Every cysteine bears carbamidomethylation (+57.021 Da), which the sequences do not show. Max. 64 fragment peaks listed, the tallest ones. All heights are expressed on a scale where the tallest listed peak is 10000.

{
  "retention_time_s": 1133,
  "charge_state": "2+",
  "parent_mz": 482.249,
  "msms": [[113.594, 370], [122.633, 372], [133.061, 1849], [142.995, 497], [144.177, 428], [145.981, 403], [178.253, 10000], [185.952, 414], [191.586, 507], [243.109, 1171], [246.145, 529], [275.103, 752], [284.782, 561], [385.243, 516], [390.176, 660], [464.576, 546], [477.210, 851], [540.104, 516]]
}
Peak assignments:
- 133.061: y(1)
- 243.109: b(2)
- 477.210: b(4)
- 390.176: b(3)
- 246.145: y(2)
Peptide: NQFSLQLN 99%
Mods: none
Chemical formula: C42H66N12O14
Calculated mass: 962.4821 Da
Backbone bonds with an ion: 5 of 7
From protein: Immunoglobulin heavy variable 6-1 (IGHV6-1, A0A0B4J1U7)
Organism: Homo sapiens
Termini: one end was not made by the enzyme

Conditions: Sampled organism(s): Homo sapiens. The digest was prepared with trypsin. Measured on Orbitrap Fusion Lumos (HCD).